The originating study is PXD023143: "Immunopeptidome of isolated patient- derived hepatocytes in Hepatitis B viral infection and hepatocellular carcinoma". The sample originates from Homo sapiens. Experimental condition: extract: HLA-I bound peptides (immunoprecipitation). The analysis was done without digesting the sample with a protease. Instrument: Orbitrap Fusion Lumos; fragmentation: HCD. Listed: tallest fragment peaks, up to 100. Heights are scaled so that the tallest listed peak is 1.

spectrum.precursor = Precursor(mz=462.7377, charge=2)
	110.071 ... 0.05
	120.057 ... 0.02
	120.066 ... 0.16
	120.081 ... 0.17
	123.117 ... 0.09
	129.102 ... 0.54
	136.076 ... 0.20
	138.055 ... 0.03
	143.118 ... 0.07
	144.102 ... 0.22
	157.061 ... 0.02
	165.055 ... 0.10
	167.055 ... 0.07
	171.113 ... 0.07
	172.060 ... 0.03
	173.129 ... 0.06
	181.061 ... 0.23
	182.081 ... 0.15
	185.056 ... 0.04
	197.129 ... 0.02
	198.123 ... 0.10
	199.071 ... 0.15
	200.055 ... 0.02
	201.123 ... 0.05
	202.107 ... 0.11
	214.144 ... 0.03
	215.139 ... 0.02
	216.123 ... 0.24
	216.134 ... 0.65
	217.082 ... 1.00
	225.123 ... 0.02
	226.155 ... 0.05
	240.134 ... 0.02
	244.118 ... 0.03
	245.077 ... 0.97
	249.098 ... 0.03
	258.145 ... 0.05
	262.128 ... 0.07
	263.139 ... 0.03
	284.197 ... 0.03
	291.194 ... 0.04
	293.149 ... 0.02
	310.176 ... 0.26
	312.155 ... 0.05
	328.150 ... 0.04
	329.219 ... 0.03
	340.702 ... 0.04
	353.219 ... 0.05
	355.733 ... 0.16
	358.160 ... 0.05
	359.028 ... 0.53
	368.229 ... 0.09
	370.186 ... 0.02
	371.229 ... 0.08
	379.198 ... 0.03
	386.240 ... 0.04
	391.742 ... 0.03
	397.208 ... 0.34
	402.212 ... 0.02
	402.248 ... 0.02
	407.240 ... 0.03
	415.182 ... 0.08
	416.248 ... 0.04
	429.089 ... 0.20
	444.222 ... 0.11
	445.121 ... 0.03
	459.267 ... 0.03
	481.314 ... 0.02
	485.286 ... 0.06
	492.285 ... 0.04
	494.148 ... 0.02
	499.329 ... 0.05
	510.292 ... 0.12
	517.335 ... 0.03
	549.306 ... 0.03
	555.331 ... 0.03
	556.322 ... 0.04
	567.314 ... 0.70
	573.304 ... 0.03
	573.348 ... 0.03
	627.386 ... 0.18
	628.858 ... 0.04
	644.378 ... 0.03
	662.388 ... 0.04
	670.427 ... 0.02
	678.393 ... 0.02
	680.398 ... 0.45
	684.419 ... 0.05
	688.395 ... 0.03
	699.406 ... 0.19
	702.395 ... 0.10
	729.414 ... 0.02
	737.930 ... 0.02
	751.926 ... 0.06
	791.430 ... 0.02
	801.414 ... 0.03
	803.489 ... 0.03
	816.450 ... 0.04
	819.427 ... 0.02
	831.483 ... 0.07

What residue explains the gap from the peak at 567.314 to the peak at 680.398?
The peaks are 113.084 apart, matching leucine or isoleucine (L/I) with residue mass 113.084.

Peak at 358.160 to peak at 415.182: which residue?
With a residue mass of 57.021, glycine (G) matches the gap of 57.022.

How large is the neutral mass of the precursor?
923.461 Da, obtained as 2 × (m/z − 1.00728).

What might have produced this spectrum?
DELGLSKY 99%

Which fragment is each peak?
y1 (182.081), y2 (310.176), y3 (397.208), y4 (510.292), y5 (567.314), y6 (680.398), y6(2+) (340.702), b2 (245.077), b3 (358.160), b4 (415.182), y2-NH3 (293.149), y3-H2O (379.198), y4-H2O (492.285), y5-H2O (549.306), y6-H2O (662.388), y7-H2O (791.430), a2 (217.082), internal-LG-CO (143.118), internal-LG (171.113), internal-LS-CO (173.129), internal-SK-H2O (198.123), internal-LS (201.123), internal-SK (216.134), internal-GLS-H2O (240.134), internal-GLS (258.145), internal-LGL (284.197), internal-LSK (329.219), internal-LGLS (371.229), internal-GLSK (386.240), Y immonium (136.076)

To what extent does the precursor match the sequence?
The error is +0.9 ppm, given a calculated m/z of 462.7373.

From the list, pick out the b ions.
b2, b3 and b4.